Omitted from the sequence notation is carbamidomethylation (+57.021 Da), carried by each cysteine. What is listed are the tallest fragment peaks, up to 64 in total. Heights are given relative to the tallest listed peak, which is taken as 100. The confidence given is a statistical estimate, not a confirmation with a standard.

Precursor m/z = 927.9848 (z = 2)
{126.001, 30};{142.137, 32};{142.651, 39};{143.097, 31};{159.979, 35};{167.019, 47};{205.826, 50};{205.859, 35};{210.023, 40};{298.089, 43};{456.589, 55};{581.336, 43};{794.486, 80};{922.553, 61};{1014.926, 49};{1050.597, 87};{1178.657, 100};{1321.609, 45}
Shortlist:
1. VFSDEVQQQAQLSTIR(+6) (confidence 90%)
Precursor mass error: -1.5 ppm; Intensity explained: 36%; Backbone bonds with an ion: 4 of 15; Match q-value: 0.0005; Protein match: Eukaryotic translation initiation factor 3 subunit L (EIF3L, Q9Y262); Residues: 446-461
Marked peaks: 794.486 y7, 922.553 y8 +Q, 1050.597 y9 +Q, 1178.657 y10 +Q

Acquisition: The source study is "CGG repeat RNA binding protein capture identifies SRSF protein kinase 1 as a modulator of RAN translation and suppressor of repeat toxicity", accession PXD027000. Sample organism: Homo sapiens. The study captures proteins bound to CGG repeat RNA inside cells to find regulators of repeat-associated non-AUG (RAN) translation in FXTAS. HEK293T cells were SILAC-labelled, with light cells expressing a PP7-tagged AUG-nLuc control RNA, medium cells a CGG100 repeat RNA and heavy cells a GGGGCC70 repeat RNA. Tagged RNAs were pulled down via FLAG-tagged PP7 coat protein under basal conditions or after thapsigargin-induced stress, in two independent experiments. Sample details: strain: HEK293T; material: cells; extract: FLAG pull-down of PP7-tagged RNA. Proteins were cut into peptides with trypsin. Spectra were recorded on Orbitrap Fusion using HCD fragmentation.